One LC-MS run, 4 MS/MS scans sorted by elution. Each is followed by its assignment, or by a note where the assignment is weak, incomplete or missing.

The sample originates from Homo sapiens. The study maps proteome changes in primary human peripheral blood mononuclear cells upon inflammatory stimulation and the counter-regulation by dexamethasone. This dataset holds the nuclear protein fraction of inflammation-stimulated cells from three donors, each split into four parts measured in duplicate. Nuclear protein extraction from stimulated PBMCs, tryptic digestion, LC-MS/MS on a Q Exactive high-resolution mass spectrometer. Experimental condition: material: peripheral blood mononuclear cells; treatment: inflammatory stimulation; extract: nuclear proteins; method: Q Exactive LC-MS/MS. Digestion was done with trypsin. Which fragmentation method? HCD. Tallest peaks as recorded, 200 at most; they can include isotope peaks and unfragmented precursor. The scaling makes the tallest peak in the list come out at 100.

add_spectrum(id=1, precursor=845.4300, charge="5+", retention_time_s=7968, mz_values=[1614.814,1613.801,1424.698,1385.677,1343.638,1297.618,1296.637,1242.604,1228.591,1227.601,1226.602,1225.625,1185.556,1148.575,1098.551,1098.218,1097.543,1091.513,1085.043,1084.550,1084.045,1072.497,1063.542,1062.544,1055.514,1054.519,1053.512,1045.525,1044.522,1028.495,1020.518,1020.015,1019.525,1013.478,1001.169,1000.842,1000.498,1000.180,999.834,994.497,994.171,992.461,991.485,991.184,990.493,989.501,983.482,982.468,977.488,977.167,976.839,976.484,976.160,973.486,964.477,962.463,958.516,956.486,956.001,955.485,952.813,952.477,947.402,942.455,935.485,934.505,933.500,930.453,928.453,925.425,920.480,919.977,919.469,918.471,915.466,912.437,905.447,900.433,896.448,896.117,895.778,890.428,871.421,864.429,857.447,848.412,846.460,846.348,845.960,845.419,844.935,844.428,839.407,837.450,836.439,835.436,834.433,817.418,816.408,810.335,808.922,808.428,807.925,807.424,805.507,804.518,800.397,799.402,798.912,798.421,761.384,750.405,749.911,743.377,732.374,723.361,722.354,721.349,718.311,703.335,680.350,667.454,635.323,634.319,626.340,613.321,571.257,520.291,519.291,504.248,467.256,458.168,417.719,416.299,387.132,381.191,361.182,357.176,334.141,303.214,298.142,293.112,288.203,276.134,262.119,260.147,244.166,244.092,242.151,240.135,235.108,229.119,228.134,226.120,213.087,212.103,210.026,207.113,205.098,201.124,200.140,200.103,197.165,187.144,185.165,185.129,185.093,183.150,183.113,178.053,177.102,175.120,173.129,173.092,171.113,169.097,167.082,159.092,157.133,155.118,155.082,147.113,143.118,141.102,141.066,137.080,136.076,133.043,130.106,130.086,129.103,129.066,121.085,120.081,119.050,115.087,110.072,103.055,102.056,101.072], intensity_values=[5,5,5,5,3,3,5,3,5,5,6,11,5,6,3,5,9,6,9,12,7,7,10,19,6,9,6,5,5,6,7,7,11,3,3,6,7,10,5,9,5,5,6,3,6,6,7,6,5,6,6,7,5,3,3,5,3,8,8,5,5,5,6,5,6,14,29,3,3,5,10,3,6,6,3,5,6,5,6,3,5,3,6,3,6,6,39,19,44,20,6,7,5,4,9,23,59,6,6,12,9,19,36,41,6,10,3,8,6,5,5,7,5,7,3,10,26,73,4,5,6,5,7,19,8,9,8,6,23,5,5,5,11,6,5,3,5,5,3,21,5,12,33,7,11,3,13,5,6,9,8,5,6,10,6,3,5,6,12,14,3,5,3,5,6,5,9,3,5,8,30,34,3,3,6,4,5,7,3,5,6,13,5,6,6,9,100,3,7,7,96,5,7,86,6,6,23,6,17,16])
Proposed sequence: KLALQLHPDRNPDDPQAQEKFQDLGAAYEVLSDSEKR picked at isotope +1
Estimated confidence: more likely than not
Alternative assignments: KLALQLHPDRNPDDPQ(+0.98)AQEKFQDLGAAYEVLSDSEKR (less likely)
Fragment annotation (best match): 136.076 [imm(Y)] | 120.081 [imm(F)] | 721.349 [y6] | 834.433 [y7] | 807.424 [b14²⁺] | 807.925 [b14²⁺ M+1] | 175.120 [y1] | 933.500 [y8] | 722.354 [y6 M+1] | 110.072 [imm(H)] | 835.436 [y7 M+1] | 519.291 [y4] | 303.214 [y2] | 1062.544 [y9] | 808.428 [b14²⁺ M+2] | 634.319 [y5] | 102.056 [imm(E)] | 101.072 [imm(Q)] | 201.124 [int. LS] | 934.505 [y8 M+1] | 1084.550 [y19-NH3²⁺] | 293.112 [int. YE] | 417.719 [y7²⁺] | 1019.525 [b18²⁺] | 1225.625 [y10] | 226.120 [int. PQ] | 804.518 [b7] | 1063.542 [y9 M+1] | 723.361 [y6 M+2] | 836.439 [y7 M+2] | 137.080 [imm(Y) M+1] | 1085.043 [y19-NH3²⁺ M+1] | 185.093 [int. PD-CO] | 235.108 [int. AY] | 635.323 [y5 M+1] | 276.134 [int. FQ] | 1020.518 [y18-NH3²⁺ M+1] | 1084.045 [b19²⁺] | 1020.015 [y18-NH3²⁺] | 121.085 [imm(F) M+1] | 242.151 [int. LQ] | 207.113 [int. AY-CO] | 213.087 [int. PD] | 1148.575 [y20-NH3²⁺] | 817.418 [y7-NH3] | 520.291 [y4 M+1] | 171.113 [int. LG] | 857.447 [b22³⁺] | 798.912 [b14-NH3²⁺] | 816.408 [y7-H2O] | 896.448 [b23³⁺ M+2] | 895.778 [b23³⁺] | 955.485 [b17²⁺] | 1296.637 [y11] | 703.335 [y6-H2O] | 361.182 [y6²⁺] | 504.248 [int. FQDL] | 1424.698 [y13] | 143.118 [int. LG-CO] | 357.176 [int. QDL] | 952.813 [b25³⁺ M+1] | 798.421 [b14-H2O²⁺] | 976.160 [b26³⁺] | 229.119 [int. DL] | 129.066 [int. GA] | 185.129 [int. LA] | 749.911 [b13²⁺] | 952.477 [b25³⁺] | 1045.525 [y9-NH3] | 467.256 [y8²⁺] | 999.834 [b27³⁺] | 244.092 [int. QD] | 183.113 [int. LS-H2O] | 1044.522 [y9-H2O] | 667.454 [b6] | 200.103 [int. QA] | 837.450 [y7 M+3] | 260.147 [y4²⁺] | 157.133 [int. LA-CO] | 212.103 [int. NP] | 896.117 [b23³⁺ M+1] | 964.477 [y17²⁺] | 173.129 [int. LS-CO]

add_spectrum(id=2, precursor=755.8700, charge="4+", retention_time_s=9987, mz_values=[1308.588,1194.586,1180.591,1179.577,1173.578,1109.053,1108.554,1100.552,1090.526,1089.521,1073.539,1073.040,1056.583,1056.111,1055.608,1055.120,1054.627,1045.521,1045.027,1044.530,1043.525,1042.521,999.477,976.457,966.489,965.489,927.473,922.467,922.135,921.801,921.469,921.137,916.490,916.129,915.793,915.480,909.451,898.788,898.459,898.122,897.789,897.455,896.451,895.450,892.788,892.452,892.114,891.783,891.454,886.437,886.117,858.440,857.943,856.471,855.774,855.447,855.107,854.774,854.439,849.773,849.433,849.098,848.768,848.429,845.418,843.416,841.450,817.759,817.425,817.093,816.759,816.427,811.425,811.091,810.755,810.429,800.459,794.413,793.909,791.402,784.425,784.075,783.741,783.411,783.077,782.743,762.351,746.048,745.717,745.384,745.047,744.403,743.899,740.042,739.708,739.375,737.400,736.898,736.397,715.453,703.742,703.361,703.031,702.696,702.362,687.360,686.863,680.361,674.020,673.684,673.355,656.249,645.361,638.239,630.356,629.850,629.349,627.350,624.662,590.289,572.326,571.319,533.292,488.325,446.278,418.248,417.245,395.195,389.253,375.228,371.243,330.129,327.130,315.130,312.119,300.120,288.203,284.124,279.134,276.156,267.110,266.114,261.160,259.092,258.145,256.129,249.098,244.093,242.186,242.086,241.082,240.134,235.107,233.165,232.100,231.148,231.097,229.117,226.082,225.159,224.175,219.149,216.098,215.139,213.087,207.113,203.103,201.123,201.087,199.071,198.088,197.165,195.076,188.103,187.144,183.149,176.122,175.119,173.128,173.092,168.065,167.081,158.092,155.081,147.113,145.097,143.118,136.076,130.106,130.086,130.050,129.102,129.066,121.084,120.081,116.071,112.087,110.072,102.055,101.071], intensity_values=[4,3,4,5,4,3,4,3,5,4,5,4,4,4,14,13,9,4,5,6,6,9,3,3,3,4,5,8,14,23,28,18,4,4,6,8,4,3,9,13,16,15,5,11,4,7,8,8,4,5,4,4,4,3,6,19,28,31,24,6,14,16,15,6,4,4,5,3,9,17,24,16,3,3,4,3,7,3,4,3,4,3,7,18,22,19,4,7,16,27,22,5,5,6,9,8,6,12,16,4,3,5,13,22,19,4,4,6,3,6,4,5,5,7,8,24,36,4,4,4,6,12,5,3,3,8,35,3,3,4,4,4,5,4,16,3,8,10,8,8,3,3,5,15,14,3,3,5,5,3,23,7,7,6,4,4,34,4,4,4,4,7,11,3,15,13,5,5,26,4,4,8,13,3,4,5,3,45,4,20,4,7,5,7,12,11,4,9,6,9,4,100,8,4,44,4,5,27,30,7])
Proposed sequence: EEAENTLQSFRQ(+0.98)DVDNASLARLDLER
Estimated confidence: about even
Alternative assignments: EEAENTLQ(+0.98)SFRQDVDNASLARLDLER (less likely); EEAEN(+0.98)TLQSFRQDVDNASLARLDLER (less likely)
The site of the modification is ambiguous.
Fragment annotation (best match): 175.119 [y1] | 120.081 [imm(F)] | 629.349 [y11²⁺] | 417.245 [y3] | 231.097 [a2] | 102.055 [a1] | 629.850 [y11²⁺ M+1] | 241.082 [b2-H2O] | 312.119 [b3-H2O] | 736.397 [y13²⁺] | 259.092 [b2] | 736.898 [y13²⁺ M+1] | 418.248 [y3 M+1] | 630.356 [y11²⁺ M+2] | 101.071 [imm(Q)] | 1044.530 [y18-H2O²⁺] | 737.400 [y13²⁺ M+2] | 673.684 [y17³⁺] | 927.473 [y16-H2O²⁺] | 1045.027 [y18-H2O²⁺ M+1] | 645.361 [y5] | 656.249 [b6-H2O] | 158.092 [y1-NH3] | 112.087 [imm(R-NH3)] | 1045.521 [y18-H2O²⁺ M+2] | 686.863 [y12²⁺] | 858.440 [y15²⁺] | 232.100 [a2 M+1] | 627.350 [y5-H2O] | 687.360 [y12²⁺ M+1] | 624.662 [y16³⁺] | 315.130 [int. AEN] | 784.425 [y6-NH3] | 793.909 [y14²⁺] | 121.084 [imm(F) M+1] | 1108.554 [y19-H2O²⁺] | 330.129 [b3] | 794.413 [y14²⁺ M+1] | 176.122 [y1 M+1] | 674.020 [y17³⁺ M+1] | 242.086 [b2-H2O M+1] | 1109.053 [y19-H2O²⁺ M+1]

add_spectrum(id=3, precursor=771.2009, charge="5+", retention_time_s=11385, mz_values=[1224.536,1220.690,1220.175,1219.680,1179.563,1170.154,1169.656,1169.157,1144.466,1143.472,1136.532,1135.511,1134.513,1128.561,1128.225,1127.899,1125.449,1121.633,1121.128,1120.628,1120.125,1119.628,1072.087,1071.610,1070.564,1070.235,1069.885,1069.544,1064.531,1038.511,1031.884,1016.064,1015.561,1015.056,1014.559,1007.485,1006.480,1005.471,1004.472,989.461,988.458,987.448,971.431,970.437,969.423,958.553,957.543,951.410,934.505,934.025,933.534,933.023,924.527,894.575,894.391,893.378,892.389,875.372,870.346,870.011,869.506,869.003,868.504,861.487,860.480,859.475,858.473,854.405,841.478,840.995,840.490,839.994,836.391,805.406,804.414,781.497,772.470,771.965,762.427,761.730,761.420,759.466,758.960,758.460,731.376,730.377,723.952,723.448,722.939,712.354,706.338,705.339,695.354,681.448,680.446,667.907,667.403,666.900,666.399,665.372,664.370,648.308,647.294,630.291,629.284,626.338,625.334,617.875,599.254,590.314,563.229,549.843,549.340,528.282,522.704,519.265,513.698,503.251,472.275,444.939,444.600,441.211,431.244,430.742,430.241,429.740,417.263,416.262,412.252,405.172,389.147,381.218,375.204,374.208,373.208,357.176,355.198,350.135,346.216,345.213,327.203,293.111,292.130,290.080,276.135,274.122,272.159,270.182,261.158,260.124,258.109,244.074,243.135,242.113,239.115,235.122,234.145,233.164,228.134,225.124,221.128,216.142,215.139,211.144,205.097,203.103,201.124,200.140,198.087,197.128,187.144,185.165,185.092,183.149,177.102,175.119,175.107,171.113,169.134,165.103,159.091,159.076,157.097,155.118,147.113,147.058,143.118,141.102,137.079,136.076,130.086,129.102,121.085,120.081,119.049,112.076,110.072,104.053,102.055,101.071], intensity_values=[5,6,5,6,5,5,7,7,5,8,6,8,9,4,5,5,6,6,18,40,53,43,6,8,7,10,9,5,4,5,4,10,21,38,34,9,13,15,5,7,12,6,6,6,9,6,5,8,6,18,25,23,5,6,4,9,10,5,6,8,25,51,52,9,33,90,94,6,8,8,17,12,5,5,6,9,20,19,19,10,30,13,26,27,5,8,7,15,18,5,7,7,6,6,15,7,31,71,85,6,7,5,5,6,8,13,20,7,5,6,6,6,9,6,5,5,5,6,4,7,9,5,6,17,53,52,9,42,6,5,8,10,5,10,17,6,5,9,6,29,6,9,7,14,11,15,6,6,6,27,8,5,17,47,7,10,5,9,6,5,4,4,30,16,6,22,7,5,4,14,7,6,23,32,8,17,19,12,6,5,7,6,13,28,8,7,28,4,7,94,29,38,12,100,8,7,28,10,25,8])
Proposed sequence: (+43.01)-TTGIVMDSGDGVTHTVPIYEGYALPHAILRLDLAGR
Estimated confidence: highly likely
Alternative assignments: n/a
Modified residues: carbamylation on the N-terminus
Calculated mass: 3850.9676 Da
Order not shown by the fragments: T1-H14, P17-I18, A27-D32, L33-G35
Fragment annotation: 136.076 [imm(Y)] | 666.399 [y12²⁺] | 666.900 [y12²⁺ M+1] | 1120.125 [y20²⁺ M+1] | 868.504 [y16²⁺] | 869.003 [y16²⁺ M+1] | 1119.628 [y20²⁺] | 416.262 [y4] | 1120.628 [y20²⁺ M+2] | 1015.056 [y18²⁺ M+1] | 1014.559 [y18²⁺] | 667.403 [y12²⁺ M+2] | 110.072 [imm(H)] | 758.460 [y14²⁺] | 758.960 [y14²⁺ M+1] | 869.506 [y16²⁺ M+2] | 102.055 [imm(E)] | 933.023 [y17²⁺] | 1015.561 [y18²⁺ M+2] | 722.939 [y13²⁺] | 1121.128 [y20²⁺ M+3] | 840.490 [y15²⁺ M+1] | 175.119 [y1] | 723.448 [y13²⁺ M+1] | 759.466 [y14²⁺ M+2] | 839.994 [y15²⁺] | 1016.064 [y18²⁺ M+3] | 374.208 [int. PIY] | 104.053 [imm(M)] | 417.263 [y4 M+1] | 549.340 [y10²⁺] | 350.135 [int. YEG] | 444.600 [y12³⁺] | 870.011 [y16²⁺ M+3] | 840.995 [y15²⁺ M+2] | 667.907 [y12²⁺ M+3] | 1169.656 [y21²⁺ M+1] | 137.079 [imm(Y) M+1] | 617.875 [y11²⁺] | 292.130 [int. GYA] | 723.952 [y13²⁺ M+2] | 1169.157 [y21²⁺] | 444.939 [y12³⁺ M+1] | 503.251 [int. PIYE] | 272.159 [int. TGI] | 270.182 [int. GIV] | 549.843 [y10²⁺ M+1] | 1219.680 [y22²⁺] | 412.252 [y11³⁺] | 357.176 [int. DLAG] | 1170.154 [y21²⁺ M+2] | 1220.175 [y22²⁺ M+1]

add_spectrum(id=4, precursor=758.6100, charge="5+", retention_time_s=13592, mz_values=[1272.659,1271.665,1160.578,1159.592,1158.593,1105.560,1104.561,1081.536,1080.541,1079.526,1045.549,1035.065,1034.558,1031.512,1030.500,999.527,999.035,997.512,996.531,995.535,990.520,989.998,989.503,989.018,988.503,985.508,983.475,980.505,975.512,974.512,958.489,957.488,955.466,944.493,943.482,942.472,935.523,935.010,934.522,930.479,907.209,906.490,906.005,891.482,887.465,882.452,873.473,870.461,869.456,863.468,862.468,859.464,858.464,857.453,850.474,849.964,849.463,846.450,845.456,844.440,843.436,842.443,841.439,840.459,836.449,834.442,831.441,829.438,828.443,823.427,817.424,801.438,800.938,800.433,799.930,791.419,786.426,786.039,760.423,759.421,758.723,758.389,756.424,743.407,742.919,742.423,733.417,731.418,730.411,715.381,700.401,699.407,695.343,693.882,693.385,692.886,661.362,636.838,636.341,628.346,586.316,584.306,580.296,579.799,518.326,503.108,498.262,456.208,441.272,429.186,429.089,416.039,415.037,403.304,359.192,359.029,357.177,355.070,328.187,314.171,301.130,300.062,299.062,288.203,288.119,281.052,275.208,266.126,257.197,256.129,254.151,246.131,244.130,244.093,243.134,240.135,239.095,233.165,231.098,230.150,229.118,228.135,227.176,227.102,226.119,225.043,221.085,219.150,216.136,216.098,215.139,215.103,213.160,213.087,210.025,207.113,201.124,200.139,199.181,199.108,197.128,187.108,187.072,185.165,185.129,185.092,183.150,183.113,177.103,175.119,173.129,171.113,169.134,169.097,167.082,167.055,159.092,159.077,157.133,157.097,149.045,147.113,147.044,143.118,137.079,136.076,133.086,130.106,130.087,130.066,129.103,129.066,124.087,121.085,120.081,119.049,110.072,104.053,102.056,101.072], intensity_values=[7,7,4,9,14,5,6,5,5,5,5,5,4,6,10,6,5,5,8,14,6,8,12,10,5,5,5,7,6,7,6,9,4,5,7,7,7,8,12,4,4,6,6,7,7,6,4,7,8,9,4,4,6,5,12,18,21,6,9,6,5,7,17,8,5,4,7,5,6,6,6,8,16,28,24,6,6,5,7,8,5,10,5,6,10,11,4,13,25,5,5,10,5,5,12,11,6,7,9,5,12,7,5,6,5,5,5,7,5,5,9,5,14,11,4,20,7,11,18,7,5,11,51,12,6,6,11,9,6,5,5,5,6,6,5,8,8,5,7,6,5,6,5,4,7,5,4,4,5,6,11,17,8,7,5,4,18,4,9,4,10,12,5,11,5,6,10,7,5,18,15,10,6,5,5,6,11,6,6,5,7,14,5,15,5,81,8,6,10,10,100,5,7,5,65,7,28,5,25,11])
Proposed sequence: (+42.01)-SKTKEQILEEFSKVTEGLTDVILYHQPDDKKK
Estimated confidence: highly likely
Alternative assignments: n/a
Modified residues: acetylation on the N-terminus
Calculated mass: 3787.9884 Da
Order not shown by the fragments: S1-T3, K4-V14, T15-G17, P27-D28
Fragment annotation: 129.103 [y1-H2O] | 136.076 [imm(Y)] | 120.081 [imm(F)] | 800.433 [y13²⁺ M+1] | 110.072 [imm(H)] | 102.056 [a1] | 730.411 [y6] | 799.930 [y13²⁺] | 328.187 [int. DVI] | 841.439 [y7-NH3] | 800.938 [y13²⁺ M+2] | 995.535 [y8] | 147.113 [y1] | 1158.593 [y9] | 731.418 [y6 M+1] | 693.385 [y11²⁺ M+1] | 101.072 [imm(Q)] | 403.304 [y3] | 742.423 [y12²⁺] | 275.208 [y2] | 692.886 [y11²⁺] | 130.087 [y1-NH3] | 989.018 [b17²⁺] | 742.919 [y12²⁺ M+1] | 636.341 [y10²⁺] | 1159.592 [y9 M+1] | 845.456 [b14²⁺] | 840.459 [b7-NH3] | 240.135 [b2-H2O] | 996.531 [y8 M+1] | 801.438 [y13²⁺ M+3] | 584.306 [int. PDDKK] | 980.505 [b17-NH3²⁺] | 1271.665 [y10] | 842.443 [y7-NH3 M+1] | 456.208 [int. PDDK] | 887.465 [b15-NH3²⁺] | 1272.659 [y10 M+1] | 636.838 [y10²⁺ M+1] | 579.799 [y9²⁺] | 230.150 [a2] | 791.419 [y13-NH3²⁺] | 130.106 [y1-H2O M+1] | 288.119 [int. TEG] | 858.464 [y7] | 257.197 [y2-H2O] | 137.079 [imm(Y) M+1] | 121.085 [imm(F) M+1] | 441.272 [int. DVIL] | 429.186 [int. YHQ] | 580.296 [y9²⁺ M+1] | 498.262 [y8²⁺] | 693.882 [y11²⁺ M+2] | 518.326 [y4] | 1045.549 [b18²⁺] | 836.449 [b14-H2O²⁺] | 859.464 [y7 M+1] | 733.417 [y12-H2O²⁺] | 359.192 [b3]